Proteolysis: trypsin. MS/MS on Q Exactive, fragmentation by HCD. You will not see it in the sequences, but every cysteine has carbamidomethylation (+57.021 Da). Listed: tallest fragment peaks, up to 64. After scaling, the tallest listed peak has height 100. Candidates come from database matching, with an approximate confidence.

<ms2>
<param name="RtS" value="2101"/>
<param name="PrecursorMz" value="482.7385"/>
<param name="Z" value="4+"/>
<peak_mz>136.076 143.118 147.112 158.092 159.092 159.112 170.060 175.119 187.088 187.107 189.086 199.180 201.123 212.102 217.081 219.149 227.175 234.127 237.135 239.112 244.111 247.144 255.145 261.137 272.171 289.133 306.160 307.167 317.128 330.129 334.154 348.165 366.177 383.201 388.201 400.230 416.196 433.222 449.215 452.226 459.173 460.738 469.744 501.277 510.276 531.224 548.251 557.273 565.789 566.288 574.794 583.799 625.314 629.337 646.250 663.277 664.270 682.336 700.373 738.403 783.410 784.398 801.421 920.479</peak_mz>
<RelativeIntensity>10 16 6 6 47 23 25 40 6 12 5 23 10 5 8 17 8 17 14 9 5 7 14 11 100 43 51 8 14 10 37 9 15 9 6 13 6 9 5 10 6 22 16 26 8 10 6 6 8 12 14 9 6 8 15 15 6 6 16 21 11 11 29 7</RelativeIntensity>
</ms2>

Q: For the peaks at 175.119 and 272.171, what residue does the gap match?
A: The interval measures 97.052 and matches proline (P), residue mass 97.053.

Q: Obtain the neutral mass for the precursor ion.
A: From (m/z − 1.00728) × 4 we get 1926.925 Da.

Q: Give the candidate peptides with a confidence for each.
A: WFVDDVEVHTAQTQPR - secure, 99%

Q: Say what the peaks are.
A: 175.119 is y1 | 272.171 is y2 | 400.230 is y3 | 501.277 is y4 | 629.337 is y5 | 700.373 is y6 | 801.421 is y7 | 469.744 is y8++ | 583.799 is y10++ | 334.154 is b2 | 433.222 is b3 | 548.251 is b4 | 663.277 is b5 | 158.092 is y1-NH3 | 255.145 is y2-NH3 | 383.201 is y3-NH3 | 783.410 is y7-H2O | 784.398 is y7-NH3 | 460.738 is y8-H2O++ | 510.276 is y9-H2O++ | 574.794 is y10-H2O++ | 682.336 is y12-NH3++ | 306.160 is a2 | 219.149 is FV-CO internal | 237.135 is VH internal | 239.112 is HT internal | 247.144 is FV internal | 330.129 is VDD internal | 348.165 is EVH-H2O internal | 366.177 is EVH internal | 459.173 is DDVE internal | 159.092 is imm. W

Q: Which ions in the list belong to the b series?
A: b2, b3, b4 and b5.

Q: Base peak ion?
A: m/z 272.171 is due to y2, that is, the last 2 residues (PR), charge 1+.